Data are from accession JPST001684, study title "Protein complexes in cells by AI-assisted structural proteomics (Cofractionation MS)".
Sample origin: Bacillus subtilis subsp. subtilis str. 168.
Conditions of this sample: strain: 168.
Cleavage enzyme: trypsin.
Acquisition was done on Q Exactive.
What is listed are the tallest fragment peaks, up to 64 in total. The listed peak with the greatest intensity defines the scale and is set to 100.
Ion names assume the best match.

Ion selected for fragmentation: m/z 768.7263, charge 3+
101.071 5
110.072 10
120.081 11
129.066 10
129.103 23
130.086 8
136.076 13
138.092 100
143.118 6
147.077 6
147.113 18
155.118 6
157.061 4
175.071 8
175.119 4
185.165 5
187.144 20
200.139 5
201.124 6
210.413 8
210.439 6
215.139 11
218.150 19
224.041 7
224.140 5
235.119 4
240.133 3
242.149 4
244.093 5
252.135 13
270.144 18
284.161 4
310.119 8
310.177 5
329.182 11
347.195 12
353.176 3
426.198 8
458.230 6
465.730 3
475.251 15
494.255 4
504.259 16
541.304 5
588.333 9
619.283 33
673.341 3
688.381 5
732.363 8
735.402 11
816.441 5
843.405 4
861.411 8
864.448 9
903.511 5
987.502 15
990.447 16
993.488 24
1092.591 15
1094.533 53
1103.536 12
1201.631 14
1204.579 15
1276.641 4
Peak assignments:
101.071	imm(Q)
110.072	imm(H)
120.081	imm(F)
129.103	y_1-H2O+
130.086	y_1-NH3+
136.076	imm(Y)
147.077	y_2-NH3++
147.113	y_1+
310.177	y_2+
494.255	b_9++
504.259	y_4+
541.304	b_5+
619.283	y_5+
688.381	b_6+
732.363	y_6+
816.441	b_7+
843.405	y_7-H2O+
861.411	y_7+
987.502	b_9+
990.447	y_8+
1103.536	y_9+
1201.631	b_11+
1204.579	y_10+
Proposed sequence: KLNNAFQNGITLEEIN(deam)GHYK
Confidence: 0.99
Mods: deamidation on N16; Molecular formula: C102H158N28O33; Matched intensity: 35%; Source protein: Uncharacterized protein YqaP (yqaP, P45913); Stretches of unproven order: K1-A5, N8-G9, G17-H18